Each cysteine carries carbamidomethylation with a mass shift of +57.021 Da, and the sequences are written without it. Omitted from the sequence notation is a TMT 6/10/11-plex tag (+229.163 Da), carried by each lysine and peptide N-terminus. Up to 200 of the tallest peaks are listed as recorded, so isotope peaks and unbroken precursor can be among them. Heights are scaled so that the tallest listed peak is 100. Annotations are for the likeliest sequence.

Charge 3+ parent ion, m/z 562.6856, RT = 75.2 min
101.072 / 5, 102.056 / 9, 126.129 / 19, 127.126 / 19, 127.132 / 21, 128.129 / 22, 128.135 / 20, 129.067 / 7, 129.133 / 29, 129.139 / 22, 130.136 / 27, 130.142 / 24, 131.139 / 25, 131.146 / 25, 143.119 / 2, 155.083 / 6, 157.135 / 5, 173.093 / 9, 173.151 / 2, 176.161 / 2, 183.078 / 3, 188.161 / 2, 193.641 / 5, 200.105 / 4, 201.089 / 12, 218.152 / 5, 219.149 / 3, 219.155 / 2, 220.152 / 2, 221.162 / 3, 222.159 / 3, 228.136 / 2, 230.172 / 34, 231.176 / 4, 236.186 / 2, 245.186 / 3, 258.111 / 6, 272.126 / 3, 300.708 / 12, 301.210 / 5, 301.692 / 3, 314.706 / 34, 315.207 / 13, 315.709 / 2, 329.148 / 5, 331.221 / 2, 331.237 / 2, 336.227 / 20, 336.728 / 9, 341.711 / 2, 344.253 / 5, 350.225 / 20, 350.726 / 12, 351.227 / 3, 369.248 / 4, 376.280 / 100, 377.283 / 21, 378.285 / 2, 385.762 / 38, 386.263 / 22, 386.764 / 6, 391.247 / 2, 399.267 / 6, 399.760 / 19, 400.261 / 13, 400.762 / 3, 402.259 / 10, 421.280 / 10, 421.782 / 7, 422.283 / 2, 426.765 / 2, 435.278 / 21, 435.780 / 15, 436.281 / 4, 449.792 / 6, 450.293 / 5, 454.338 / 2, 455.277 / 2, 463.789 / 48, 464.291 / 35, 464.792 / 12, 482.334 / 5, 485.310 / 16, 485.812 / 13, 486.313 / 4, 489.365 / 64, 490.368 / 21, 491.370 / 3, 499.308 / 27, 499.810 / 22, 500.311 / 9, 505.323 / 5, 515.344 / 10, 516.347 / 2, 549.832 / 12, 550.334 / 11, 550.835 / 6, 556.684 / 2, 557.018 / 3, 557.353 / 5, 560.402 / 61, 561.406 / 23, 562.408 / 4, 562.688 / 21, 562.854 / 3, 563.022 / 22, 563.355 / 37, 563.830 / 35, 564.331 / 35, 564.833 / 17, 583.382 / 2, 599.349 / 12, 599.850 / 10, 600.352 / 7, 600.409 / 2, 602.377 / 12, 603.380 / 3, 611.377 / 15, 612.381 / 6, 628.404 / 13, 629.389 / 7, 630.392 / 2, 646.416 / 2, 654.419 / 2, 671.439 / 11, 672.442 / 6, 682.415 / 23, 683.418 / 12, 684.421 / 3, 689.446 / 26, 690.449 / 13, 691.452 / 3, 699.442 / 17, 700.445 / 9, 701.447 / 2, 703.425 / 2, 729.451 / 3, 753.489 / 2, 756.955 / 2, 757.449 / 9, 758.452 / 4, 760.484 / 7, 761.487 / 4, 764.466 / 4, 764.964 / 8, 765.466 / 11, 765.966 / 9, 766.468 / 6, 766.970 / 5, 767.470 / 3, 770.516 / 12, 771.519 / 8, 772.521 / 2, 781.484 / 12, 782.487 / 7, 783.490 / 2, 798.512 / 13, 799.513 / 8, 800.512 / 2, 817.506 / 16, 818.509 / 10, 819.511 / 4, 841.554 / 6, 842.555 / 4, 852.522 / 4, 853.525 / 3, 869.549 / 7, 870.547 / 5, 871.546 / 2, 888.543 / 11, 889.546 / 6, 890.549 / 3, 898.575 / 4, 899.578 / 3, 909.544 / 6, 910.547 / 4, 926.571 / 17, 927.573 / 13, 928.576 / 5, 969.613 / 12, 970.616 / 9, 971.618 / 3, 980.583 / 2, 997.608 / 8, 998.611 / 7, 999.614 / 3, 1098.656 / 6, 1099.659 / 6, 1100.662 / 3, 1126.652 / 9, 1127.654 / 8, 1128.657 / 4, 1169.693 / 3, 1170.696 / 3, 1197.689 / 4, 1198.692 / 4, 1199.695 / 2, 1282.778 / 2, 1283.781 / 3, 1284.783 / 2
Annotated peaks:
* 101.072 = internal AG-CO
* 102.056 = imm. E
* 126.129 = reporter ion
* 127.126 = reporter ion
* 127.132 = reporter ion
* 128.129 = reporter ion
* 128.135 = reporter ion
* 129.067 = internal AG
* 129.133 = reporter ion
* 129.139 = reporter ion
* 130.136 = reporter ion
* 130.142 = reporter ion
* 131.139 = reporter ion
* 131.146 = reporter ion
* 173.093 = internal EA-CO
* 183.078 = internal EA-H2O
* 193.641 = b_1++
* 200.105 = internal AGA
* 201.089 = internal EA
* 228.136 = internal VAG
* 230.172 = tag ion
* 231.176 = tag ion iso1
* 245.186 = y_2++
* 258.111 = internal GAE
* 272.126 = internal AEA
* 314.706 = b_3++
* 315.207 = b_3++ iso1
* 315.709 = b_3++ iso2
* 329.148 = internal AGAE
* 341.711 = b_4-NH3++
* 350.225 = b_4++
* 350.726 = b_4++ iso1
* 351.227 = b_4++ iso2
* 376.280 = y_1
* 377.283 = y_1 iso1
* 378.285 = y_1 iso2
* 391.247 = b_5-NH3++
* 399.760 = b_5++
* 400.261 = b_5++ iso1
* 400.762 = b_5++ iso2
* 426.765 = b_6-NH3++
* 435.278 = b_6++
* 435.780 = b_6++ iso1
* 436.281 = b_6++ iso2
* 455.277 = b_7-NH3++
* 463.789 = b_7++
* 464.291 = b_7++ iso1
* 464.792 = b_7++ iso2
* 482.334 = b_2-NH3
* 489.365 = y_2
* 490.368 = y_2 iso1
* 491.370 = y_2 iso2
* 499.308 = b_8++
* 499.810 = b_8++ iso1
* 500.311 = b_8++ iso2
* 556.684 = p-H2O+++
* 557.018 = p-H2O+++ iso1
* 557.353 = p-H2O+++ iso2
* 560.402 = y_3
* 561.406 = y_3 iso1
* 562.408 = y_3 iso2
* 562.688 = p+++
* 563.022 = p+++ iso1
* 563.355 = p+++ iso2
* 599.349 = b_10++
* 599.850 = b_10++ iso1
* 600.352 = b_10++ iso2
* 600.409 = a_3
* 611.377 = b_3-NH3
* 612.381 = b_3-NH3 iso1
* 628.404 = b_3
* 671.439 = y_4-H2O
* 672.442 = y_4-H2O iso1
* 682.415 = b_4-NH3
* 683.418 = b_4-NH3 iso1
* 684.421 = b_4-NH3 iso2
* 689.446 = y_4
* 690.449 = y_4 iso1
* 691.452 = y_4 iso2
* 699.442 = b_4
* 700.445 = b_4 iso1
* 701.447 = b_4 iso2
* 760.484 = y_5
* 761.487 = y_5 iso1
* 770.516 = a_5
* 771.519 = a_5 iso1
* 772.521 = a_5 iso2
* 781.484 = b_5-NH3
* 782.487 = b_5-NH3 iso1
* 783.490 = b_5-NH3 iso2
* 798.512 = b_5
* 799.513 = b_5 iso1
* 800.512 = b_5 iso2
* 817.506 = y_6
* 818.509 = y_6 iso1
* 819.511 = y_6 iso2
* 841.554 = a_6
* 842.555 = a_6 iso1
* 852.522 = b_6-NH3
* 853.525 = b_6-NH3 iso1
* 869.549 = b_6
* 870.547 = b_6 iso1
* 871.546 = b_6 iso2
* 888.543 = y_7
* 889.546 = y_7 iso1
* 890.549 = y_7 iso2
* 898.575 = a_7
* 899.578 = a_7 iso1
* 909.544 = b_7-NH3
* 910.547 = b_7-NH3 iso1
* 926.571 = b_7
* 927.573 = b_7 iso1
* 928.576 = b_7 iso2
* 969.613 = a_8
* 970.616 = a_8 iso1
* 971.618 = a_8 iso2
* 980.583 = b_8-NH3
* 997.608 = b_8
* 998.611 = b_8 iso1
* 999.614 = b_8 iso2
* 1098.656 = a_9
* 1099.659 = a_9 iso1
* 1100.662 = a_9 iso2
* 1126.652 = b_9
* 1127.654 = b_9 iso1
* 1128.657 = b_9 iso2
* 1169.693 = y_10-H2O
* 1170.696 = y_10-H2O iso1
* 1197.689 = b_10
* 1198.692 = b_10 iso1
* 1199.695 = b_10 iso2
* 1282.778 = y_11-H2O
* 1283.781 = y_11-H2O iso1
* 1284.783 = y_11-H2O iso2
Proposed peptide: RIEAVAGAEALK 0.99
Modified residues: only the fixed ones | Monoisotopic mass: 1685.0241 Da | Mass error: +6.4 ppm | Share of listed intensity explained: 77% | Bonds covered: 10 of 11 | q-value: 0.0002 | Order not shown by the fragments: I2-E3

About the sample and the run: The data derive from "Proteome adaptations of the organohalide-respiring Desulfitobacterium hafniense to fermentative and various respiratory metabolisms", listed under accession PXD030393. The analysed material came from Desulfitobacterium hafniense DCB-2. Sample conditions: strain: DCB-2; material: cells; extract: OFF-Gel peptide fraction; fraction: 07. enzyme=trypsin. Spectra were acquired by HCD fragmentation; the instrument was Orbitrap Fusion Lumos.